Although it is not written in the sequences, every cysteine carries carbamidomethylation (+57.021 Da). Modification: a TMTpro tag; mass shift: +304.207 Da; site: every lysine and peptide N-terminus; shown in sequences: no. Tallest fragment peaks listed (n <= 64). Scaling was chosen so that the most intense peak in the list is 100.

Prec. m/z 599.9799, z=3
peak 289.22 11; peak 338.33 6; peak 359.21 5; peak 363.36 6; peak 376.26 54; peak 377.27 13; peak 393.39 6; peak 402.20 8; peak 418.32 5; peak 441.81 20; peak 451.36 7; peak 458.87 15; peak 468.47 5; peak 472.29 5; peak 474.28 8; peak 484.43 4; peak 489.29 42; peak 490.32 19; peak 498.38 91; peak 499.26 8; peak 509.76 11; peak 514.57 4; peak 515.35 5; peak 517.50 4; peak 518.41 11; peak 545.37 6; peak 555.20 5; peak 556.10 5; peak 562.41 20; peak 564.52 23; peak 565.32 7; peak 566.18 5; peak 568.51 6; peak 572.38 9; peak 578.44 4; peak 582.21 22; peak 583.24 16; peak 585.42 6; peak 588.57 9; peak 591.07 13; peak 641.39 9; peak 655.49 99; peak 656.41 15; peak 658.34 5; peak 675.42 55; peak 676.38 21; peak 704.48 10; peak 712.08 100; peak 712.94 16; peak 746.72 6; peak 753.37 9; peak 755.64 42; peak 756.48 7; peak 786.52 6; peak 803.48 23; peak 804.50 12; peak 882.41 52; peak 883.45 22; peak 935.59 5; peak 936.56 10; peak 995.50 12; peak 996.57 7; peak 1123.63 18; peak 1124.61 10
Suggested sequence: DWFEIQWISNR (very high)
Modifications: only the fixed ones
Error: +0.5 ppm
Bonds covered: 7 of 10
Measured neutral mass: 1796.918 Da
Order taken from the database: D1-F3, N10-R11
Peak assignments:
m/z 289.22: y2
m/z 338.33: y5^2
m/z 359.21: y3-17
m/z 376.26: y3
m/z 377.27: y3 iso1
m/z 393.39: y6-18^2
m/z 402.20: y6^2
m/z 441.81: b4^2
m/z 458.87: y7^2
m/z 472.29: y4-17
m/z 489.29: y4
m/z 498.38: b5^2
m/z 562.41: b6^2
m/z 578.44: a2
m/z 655.49: b7^2
m/z 658.34: y5-17
m/z 675.42: y5
m/z 676.38: y5 iso1
m/z 712.08: b8^2
m/z 753.37: b3
m/z 755.64: b9^2
m/z 803.48: y6
m/z 804.50: y6 iso1
m/z 882.41: b4
m/z 883.45: b4 iso1
m/z 995.50: b5
m/z 996.57: b5 iso1
m/z 1123.63: b6
m/z 1124.61: b6 iso1

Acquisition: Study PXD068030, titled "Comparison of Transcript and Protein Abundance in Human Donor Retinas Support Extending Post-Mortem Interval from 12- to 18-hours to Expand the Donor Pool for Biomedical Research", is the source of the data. Source species: Homo sapiens. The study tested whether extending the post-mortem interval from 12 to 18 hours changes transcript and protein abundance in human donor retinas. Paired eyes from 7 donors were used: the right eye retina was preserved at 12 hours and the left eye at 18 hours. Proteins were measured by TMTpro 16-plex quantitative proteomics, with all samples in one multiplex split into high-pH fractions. Protease for the digest: trypsin. The mass spectrometer used was Orbitrap Eclipse, with CID as the fragmentation method. Expect fragment mass errors of up to 0.5 m/z.